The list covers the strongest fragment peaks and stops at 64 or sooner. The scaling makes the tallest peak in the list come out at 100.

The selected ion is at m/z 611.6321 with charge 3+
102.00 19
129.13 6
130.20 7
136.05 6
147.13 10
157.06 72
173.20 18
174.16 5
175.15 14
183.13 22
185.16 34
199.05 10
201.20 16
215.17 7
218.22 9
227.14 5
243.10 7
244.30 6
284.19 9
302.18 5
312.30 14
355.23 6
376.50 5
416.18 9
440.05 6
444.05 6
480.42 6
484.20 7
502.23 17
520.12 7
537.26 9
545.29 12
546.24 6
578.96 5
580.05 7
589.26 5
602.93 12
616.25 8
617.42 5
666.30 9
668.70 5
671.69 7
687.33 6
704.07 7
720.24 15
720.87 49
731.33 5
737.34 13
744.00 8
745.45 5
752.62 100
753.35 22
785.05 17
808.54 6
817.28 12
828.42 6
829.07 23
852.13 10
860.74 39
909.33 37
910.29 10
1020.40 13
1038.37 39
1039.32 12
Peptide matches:
1. LSEPADRETM[Oxidation]AAELQR (confident, 99%)
Theoretical neutral mass: 1831.8734 Da | Mass error: +0.6 ppm | Matched intensity: 42% | Bonds covered: 9 of 15 | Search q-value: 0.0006 | Order taken from the database: A5-M10, L14-Q15
Labelled peaks: [(175.15, "y1+"), (416.18, "y3+"), (545.29, "y4+"), (616.25, "y5+"), (687.33, "y6+"), (704.07, "y12++"), (752.62, "y13++"), (502.23, "y13+++"), (860.74, "y15++"), (201.20, "b2+"), (157.06, "y1-H2O+"), (183.13, "b2-H2O+"), (312.30, "b3-H2O+"), (480.42, "b5-H2O+"), (173.20, "a2+"), (302.18, "a3+"), (817.28, "y14++ or y7-NH3+"), (546.24, "y4+ iso1")]

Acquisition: The material is from Salmonella phage SPN3US. The sample: material: cells; medium: M9CA medium with glucose. Proteolysis was carried out with trypsin. MS instrument: Orbitrap Fusion Lumos. Low-resolution MS/MS; allow 0.5 m/z on fragment masses.